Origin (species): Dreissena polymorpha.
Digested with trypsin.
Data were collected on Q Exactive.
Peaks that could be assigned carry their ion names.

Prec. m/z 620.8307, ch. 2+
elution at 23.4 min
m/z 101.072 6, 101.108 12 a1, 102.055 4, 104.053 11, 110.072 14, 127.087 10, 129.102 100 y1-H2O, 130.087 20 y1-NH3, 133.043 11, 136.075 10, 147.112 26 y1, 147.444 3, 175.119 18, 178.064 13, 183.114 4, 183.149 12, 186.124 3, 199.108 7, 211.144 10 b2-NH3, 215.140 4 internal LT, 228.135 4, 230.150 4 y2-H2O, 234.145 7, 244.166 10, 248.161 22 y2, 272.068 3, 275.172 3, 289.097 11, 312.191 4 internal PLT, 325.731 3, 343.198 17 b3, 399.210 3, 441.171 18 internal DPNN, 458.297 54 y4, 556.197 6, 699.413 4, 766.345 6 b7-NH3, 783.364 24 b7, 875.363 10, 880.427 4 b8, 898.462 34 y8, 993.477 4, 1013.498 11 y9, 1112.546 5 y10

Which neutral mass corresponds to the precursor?
Applying (m/z − 1.00728) × 2 yields 1239.647 Da.

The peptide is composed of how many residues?
Length: 11 residues.

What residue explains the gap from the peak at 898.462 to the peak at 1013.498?
They sit 115.036 apart, and that matches aspartate (D) (residue mass 115.027).

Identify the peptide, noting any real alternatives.
1) KVDPNNDPLTK - 99%

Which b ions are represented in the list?
b3, b7 and b8.

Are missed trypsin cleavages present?
n = 1; after K1.

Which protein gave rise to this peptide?
4-hydroxyphenylpyruvate dioxygenase (DPMN_100231, A0A9D4LGE7), residues 163 to 173.

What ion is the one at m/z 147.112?
m/z 147.112 is identified as y1, representing the last residue (K), charge 1+.